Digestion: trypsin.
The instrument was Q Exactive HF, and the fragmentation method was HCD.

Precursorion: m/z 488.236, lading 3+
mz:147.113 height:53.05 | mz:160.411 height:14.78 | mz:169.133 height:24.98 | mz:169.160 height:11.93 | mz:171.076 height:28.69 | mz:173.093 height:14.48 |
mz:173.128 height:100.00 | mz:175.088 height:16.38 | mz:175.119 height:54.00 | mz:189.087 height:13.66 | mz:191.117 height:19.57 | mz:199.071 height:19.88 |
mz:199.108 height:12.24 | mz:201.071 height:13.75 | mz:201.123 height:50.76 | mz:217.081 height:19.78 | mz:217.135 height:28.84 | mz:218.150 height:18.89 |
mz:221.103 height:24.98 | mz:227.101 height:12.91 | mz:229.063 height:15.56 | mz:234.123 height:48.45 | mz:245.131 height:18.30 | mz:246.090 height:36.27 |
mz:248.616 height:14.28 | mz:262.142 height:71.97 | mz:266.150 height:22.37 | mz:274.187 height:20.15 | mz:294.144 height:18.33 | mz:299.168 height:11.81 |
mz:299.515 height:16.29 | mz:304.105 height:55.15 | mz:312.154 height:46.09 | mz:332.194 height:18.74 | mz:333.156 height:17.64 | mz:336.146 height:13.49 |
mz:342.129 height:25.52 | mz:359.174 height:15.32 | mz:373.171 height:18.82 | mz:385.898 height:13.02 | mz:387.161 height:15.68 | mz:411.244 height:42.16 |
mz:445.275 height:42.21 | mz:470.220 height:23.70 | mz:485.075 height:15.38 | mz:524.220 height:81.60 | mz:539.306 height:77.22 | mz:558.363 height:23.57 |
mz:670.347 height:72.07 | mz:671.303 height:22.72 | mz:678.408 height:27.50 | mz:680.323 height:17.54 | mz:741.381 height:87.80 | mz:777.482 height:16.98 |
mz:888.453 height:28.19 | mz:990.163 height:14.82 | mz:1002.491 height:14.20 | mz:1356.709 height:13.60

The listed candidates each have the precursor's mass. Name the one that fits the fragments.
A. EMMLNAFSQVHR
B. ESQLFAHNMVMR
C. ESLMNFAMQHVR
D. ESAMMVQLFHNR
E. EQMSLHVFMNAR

ESLMNFAMQHVR, labeled C. Matched fragment ions of the b and y series: 3 for A, 2 for B, 9 for C, 2 for D and 1 for E.

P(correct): 0.99
Assigned peaks: 741.381 is y6 | 539.306 is y4 | 670.347 is y5 | 175.119 is y1 | 312.154 is b3-H2O | 411.244 is y3 | 888.453 is y7 | 274.187 is y2 | 199.071 is b2-H2O | 217.081 is b2 | 333.156 is internal NFA | 359.174 is internal LMN | 1002.491 is y8 | 189.087 is a2